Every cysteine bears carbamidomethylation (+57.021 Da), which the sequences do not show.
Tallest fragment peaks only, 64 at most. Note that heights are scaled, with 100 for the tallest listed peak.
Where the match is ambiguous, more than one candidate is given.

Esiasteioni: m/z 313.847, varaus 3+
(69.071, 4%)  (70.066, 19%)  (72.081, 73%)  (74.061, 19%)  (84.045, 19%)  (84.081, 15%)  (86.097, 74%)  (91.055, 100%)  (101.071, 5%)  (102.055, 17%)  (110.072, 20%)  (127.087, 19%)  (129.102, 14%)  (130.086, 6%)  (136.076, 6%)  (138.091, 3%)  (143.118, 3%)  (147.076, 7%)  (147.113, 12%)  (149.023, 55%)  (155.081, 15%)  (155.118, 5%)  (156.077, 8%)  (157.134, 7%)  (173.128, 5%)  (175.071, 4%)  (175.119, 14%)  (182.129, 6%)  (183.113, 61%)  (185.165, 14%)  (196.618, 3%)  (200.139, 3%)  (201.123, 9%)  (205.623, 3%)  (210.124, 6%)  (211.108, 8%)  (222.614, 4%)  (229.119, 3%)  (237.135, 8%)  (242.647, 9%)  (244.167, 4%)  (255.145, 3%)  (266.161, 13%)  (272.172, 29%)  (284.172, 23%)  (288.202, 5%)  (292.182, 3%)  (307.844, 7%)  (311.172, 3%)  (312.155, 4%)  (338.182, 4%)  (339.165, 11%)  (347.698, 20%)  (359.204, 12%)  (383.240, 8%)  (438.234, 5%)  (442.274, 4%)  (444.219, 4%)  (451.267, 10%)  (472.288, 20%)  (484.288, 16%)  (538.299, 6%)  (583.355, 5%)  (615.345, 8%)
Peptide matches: {"QVEVTVHK": 0.99}
Mods: none | Bond coverage: 5 of 7 | From protein: Plectin (Plec, Q9QXS1) | Position in protein: 962-969 | Protein's organism: Mus musculus | Measured neutral mass: 938.519 Da | Order not fixed by the main ion series: Q1-E3
Peak identities:
(69.071, 4%)[?]  (70.066, 19%)[?]  (72.081, 73%)[immonium V]  (74.061, 19%)[y1^2]  (84.045, 19%)[immonium E-18]  (84.081, 15%)[immonium K-17]  (86.097, 74%)[?]  (91.055, 100%)[?]  (101.071, 5%)[a1]  (102.055, 17%)[immonium E]  (110.072, 20%)[immonium H]  (127.087, 19%)[?]  (129.102, 14%)[y1-18]  (130.086, 6%)[y1-17]  (136.076, 6%)[?]  (138.091, 3%)[?]  (143.118, 3%)[?]  (147.076, 7%)[?]  (147.113, 12%)[y1]  (149.023, 55%)[?]  (155.081, 15%)[?]  (155.118, 5%)[?]  (156.077, 8%)[?]  (157.134, 7%)[?]  (173.128, 5%)[?]  (175.071, 4%)[?]  (175.119, 14%)[?]  (182.129, 6%)[?]  (183.113, 61%)[?]  (185.165, 14%)[?]  (196.618, 3%)[?]  (200.139, 3%)[a2]  (201.123, 9%)[?]  (205.623, 3%)[?]  (210.124, 6%)[b2-18]  (211.108, 8%)[b2-17]  (222.614, 4%)[?]  (229.119, 3%)[?]  (237.135, 8%)[?]  (242.647, 9%)[y4^2]  (244.167, 4%)[?]  (255.145, 3%)[?]  (266.161, 13%)[y2-18]  (272.172, 29%)[?]  (284.172, 23%)[y2]  (288.202, 5%)[?]  (292.182, 3%)[y5^2]  (307.844, 7%)[p-18^3]  (311.172, 3%)[?]  (312.155, 4%)[?]  (338.182, 4%)[TVH internal]  (339.165, 11%)[b3-18]  (347.698, 20%)[y6-18^2]  (359.204, 12%)[?]  (383.240, 8%)[y3]  (438.234, 5%)[b4-18]  (442.274, 4%)[?]  (444.219, 4%)[?]  (451.267, 10%)[?]  (472.288, 20%)[?]  (484.288, 16%)[y4]  (538.299, 6%)[?]  (583.355, 5%)[y5]  (615.345, 8%)[?]

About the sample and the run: organism=Mus musculus. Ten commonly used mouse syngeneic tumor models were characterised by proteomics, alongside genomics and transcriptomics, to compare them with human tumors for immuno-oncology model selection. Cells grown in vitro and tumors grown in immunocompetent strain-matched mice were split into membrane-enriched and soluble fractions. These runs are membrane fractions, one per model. Digestion enzyme: trypsin. Tandem mass spectra were obtained on Q Exactive by means of HCD fragmentation.